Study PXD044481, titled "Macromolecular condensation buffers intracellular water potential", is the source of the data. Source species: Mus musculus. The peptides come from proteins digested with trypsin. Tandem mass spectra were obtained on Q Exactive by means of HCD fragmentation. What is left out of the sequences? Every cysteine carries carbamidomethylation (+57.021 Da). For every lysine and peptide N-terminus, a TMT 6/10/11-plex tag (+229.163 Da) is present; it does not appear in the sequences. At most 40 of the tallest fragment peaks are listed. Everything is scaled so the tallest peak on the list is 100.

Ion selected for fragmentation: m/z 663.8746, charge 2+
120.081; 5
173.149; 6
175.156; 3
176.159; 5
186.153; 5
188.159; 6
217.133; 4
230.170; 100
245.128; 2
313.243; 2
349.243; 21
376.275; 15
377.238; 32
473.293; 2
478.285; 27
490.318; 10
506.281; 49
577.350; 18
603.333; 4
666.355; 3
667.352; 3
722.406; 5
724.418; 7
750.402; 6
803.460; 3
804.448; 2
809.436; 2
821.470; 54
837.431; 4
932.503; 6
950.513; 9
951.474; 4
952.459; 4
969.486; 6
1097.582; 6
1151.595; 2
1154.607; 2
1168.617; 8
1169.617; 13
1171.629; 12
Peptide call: FEPFSNK
Chance of being right: 0.99
PTMs: only the fixed ones
Formula: C57[13C]8H97N11[15N]2O16
Mass error: -2.9 ppm
Backbone bonds with an ion: 6 of 6
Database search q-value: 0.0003
From protein: Calreticulin (Calr, P14211)
Species: Mus musculus
Peaks accounted for:
120.081; 5 = imm(F)
173.149; 6 = ?
175.156; 3 = ?
176.159; 5 = ?
186.153; 5 = ?
188.159; 6 = ?
217.133; 4 = int(PF-CO)
230.170; 100 = tag ion
245.128; 2 = int(PF)
313.243; 2 = ?
349.243; 21 = a(1)
376.275; 15 = y(1)
377.238; 32 = b(1)
473.293; 2 = y(2)-NH3
478.285; 27 = a(2)
490.318; 10 = y(2)
506.281; 49 = b(2)
577.350; 18 = y(3)
603.333; 4 = b(3)
666.355; 3 = ?
667.352; 3 = ?
722.406; 5 = a(4)
724.418; 7 = y(4)
750.402; 6 = b(4)
803.460; 3 = y(5)-H2O
804.448; 2 = y(5)-NH3
809.436; 2 = a(5)
821.470; 54 = y(5)
837.431; 4 = b(5)
932.503; 6 = y(6)-H2O
950.513; 9 = y(6)
951.474; 4 = b(6)
952.459; 4 = ?
969.486; 6 = ?
1097.582; 6 = ?
1151.595; 2 = ?
1154.607; 2 = ?
1168.617; 8 = ?
1169.617; 13 = ?
1171.629; 12 = ?